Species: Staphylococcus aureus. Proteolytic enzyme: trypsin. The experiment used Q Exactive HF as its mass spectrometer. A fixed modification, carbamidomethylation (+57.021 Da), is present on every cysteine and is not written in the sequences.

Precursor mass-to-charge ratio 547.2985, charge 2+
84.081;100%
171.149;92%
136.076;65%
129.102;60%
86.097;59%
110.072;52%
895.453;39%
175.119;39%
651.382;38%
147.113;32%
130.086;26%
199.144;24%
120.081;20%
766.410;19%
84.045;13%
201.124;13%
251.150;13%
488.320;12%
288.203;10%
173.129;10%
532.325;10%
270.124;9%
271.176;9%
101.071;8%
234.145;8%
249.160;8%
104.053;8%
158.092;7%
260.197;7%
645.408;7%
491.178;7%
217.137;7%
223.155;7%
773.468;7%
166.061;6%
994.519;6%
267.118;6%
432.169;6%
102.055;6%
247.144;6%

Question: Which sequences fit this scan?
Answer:
- VVEDYTVLR, probability 99%

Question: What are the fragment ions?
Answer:
171.149: a2
136.076: Y immonium
86.097: L/I immonium
895.453: y7
175.119: y1
651.382: y5
199.144: b2
766.410: y6
84.045: E-H2O immonium
201.124: int. TV
488.320: y4
288.203: y2
173.129: int. TV-CO
271.176: y2-NH3
158.092: y1-NH3
994.519: y8
102.055: E immonium

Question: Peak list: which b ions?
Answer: b2.